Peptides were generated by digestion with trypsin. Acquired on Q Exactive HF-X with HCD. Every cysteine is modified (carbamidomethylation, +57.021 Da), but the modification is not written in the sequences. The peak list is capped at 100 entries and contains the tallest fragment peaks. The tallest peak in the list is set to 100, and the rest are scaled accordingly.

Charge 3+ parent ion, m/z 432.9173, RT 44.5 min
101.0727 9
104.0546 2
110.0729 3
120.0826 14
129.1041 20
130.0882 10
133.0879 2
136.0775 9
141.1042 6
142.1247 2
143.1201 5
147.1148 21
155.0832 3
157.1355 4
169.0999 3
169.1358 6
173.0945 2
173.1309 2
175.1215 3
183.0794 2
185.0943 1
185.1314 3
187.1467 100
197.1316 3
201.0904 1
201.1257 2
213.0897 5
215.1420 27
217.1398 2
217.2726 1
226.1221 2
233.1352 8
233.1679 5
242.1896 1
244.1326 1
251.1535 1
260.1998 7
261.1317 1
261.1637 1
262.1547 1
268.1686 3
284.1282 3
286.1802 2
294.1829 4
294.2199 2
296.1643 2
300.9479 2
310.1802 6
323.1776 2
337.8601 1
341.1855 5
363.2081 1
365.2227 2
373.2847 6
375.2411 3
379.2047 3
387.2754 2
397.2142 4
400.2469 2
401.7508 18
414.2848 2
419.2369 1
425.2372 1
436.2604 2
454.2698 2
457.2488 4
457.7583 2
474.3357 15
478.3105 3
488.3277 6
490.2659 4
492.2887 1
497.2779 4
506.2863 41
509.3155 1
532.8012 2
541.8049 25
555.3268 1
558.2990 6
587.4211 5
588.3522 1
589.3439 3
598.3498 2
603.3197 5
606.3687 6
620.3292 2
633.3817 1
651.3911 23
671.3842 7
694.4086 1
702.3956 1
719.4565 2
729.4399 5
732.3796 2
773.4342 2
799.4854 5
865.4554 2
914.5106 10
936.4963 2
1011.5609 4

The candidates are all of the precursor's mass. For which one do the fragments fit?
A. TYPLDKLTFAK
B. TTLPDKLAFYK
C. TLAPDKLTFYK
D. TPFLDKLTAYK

C. The number of matched b and y ions is 3 for A, 4 for B, 15 for C and 4 for D.

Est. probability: 0.99
Peak annotations: {"y1": 147.1148, "y2": 310.1802, "y3": 457.2488, "y4": 558.2990, "y5": 671.3842, "y6": 799.4854, "y6^2": 400.2469, "y7": 914.5106, "y7^2": 457.7583, "y8": 1011.5609, "y8^2": 506.2863, "y8^3": 337.8601, "y9^2": 541.8049, "y10^2": 598.3498, "b2": 215.1420, "b3": 286.1802, "y1-18": 129.1041, "y1-17": 130.0882, "y8-18^2": 497.2779, "y9-18^2": 532.8012, "y10-18^2": 589.3439, "b2-18": 197.1316, "b3-18": 268.1686, "b4-18": 365.2227, "a2": 187.1467, "int(AP-28)": 141.1042, "int(LA-28)": 157.1355, "int(AP)": 169.0999, "int(PD-28)": 185.0943, "int(LA)": 185.1314, "int(PD)": 213.0897, "int(KL)": 242.1896, "int(DK)": 244.1326, "int(APD)": 284.1282, "int(PDK)": 341.1855, "int(LAPD)": 397.2142, "int(PDKL)": 454.2698, "int(PDKLTF)": 702.3956, "F immonium": 120.0826, "Y immonium": 136.0775}